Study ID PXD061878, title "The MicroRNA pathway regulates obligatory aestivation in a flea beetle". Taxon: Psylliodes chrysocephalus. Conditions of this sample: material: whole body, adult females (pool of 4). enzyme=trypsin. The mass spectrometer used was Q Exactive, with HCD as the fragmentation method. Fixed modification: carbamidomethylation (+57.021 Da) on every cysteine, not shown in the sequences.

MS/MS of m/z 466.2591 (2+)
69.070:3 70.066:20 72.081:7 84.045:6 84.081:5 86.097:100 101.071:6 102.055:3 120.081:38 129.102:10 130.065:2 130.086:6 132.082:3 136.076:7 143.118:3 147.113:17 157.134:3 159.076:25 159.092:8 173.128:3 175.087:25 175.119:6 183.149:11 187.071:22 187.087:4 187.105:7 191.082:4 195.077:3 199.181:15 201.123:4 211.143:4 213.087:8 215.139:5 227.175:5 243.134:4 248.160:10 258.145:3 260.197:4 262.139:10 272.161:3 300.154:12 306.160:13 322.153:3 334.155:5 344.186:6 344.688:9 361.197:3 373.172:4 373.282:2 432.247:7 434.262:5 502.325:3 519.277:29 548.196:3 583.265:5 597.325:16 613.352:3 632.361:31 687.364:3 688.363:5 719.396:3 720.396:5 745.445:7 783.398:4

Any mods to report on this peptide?
Modifications to report: none.

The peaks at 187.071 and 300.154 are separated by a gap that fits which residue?
gap=113.083; residue=leucine or isoleucine (L/I); residue mass=113.084

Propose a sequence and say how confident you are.
DAIISGLDK, high

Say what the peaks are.
86.097 (imm L/I), 632.361 (y6), 519.277 (y5), 159.076 (a2), 187.071 (b2), 147.113 (y1), 199.181 (int. II-28), 300.154 (b3), 129.102 (y1-18), 262.139 (y2), 745.445 (y7), 432.247 (y4), 130.086 (y1-17), 84.081 (imm K-17), 227.175 (int. II), 201.123 (int. IS), 373.172 (int. SGLD), 258.145 (int. ISG), 173.128 (int. IS-28), 272.161 (a3)

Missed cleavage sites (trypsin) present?
None were missed.

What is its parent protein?
W2 domain-containing protein (PSYICH_LOCUS12774, A0A9P0DA29), residues 33 to 41.